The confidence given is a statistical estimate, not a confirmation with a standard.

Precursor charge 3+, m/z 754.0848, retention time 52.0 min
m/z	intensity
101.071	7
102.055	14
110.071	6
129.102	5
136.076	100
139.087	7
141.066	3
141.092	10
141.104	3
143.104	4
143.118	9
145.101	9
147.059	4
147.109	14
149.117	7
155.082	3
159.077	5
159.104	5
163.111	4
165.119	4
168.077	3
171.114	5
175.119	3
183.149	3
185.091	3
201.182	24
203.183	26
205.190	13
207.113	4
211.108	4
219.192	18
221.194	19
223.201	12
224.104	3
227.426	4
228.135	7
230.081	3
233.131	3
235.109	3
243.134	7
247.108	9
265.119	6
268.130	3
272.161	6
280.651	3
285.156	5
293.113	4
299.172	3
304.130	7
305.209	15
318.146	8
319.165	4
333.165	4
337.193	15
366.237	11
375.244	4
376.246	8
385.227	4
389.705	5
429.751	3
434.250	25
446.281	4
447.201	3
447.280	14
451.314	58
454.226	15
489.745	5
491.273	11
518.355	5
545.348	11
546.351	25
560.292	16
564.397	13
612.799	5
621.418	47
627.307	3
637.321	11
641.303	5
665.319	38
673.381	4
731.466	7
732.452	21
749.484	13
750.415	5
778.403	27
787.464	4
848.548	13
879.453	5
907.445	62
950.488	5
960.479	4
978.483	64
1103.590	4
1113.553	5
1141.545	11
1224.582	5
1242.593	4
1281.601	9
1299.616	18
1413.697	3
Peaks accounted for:
imm. Q 101.071
imm. E 102.055
imm. Y 136.076
internal-TG-H2O 141.066
internal-GI-CO 143.118
internal-TG 159.077
internal-GI 171.114
internal-AY-CO 207.113
internal-VQ 228.135
internal-AY 235.109
internal-LE 243.134
internal-YT-H2O 247.108
internal-YT 265.119
internal-TGI 272.161
internal-VQG 285.156
internal-QGL 299.172
intact tag 305.209
y4++ 375.244
b1+ 434.250
y1+ 451.314
b2+ 491.273
y2+ 564.397
y3+ 621.418
a3+ 637.321
b3+ 665.319
y4-H2O+ 731.466
y4-NH3+ 732.452
y4+ 749.484
b4+ 778.403
y5+ 848.548
a5+ 879.453
b5+ 907.445
a6+ 950.488
b6-H2O+ 960.479
b6+ 978.483
a7+ 1113.553
b7+ 1141.545
b8-H2O+ 1224.582
b8+ 1242.593
b9-H2O+ 1281.601
b9+ 1299.616
Call: [iTRAQ8plex]-EGC[Propionamide]LEAYTGIVQGLK[iTRAQ8plex]
Probability correct: 0.90
Error: -3.0 ppm | Intensity explained: 61% | Bond coverage: 14 of 14 | Taxon: Capra hircus | Observed mass: 2259.233 Da

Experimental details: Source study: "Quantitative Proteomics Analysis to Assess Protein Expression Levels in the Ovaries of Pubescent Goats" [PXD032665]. Sample from Capra hircus. Sample details: strain: Anhui white goat; material: ovary; itraq mix: prepubertal and pubertal ovaries. Enzymatic digestion was performed using trypsin. Mass spectrometer: Q Exactive HF.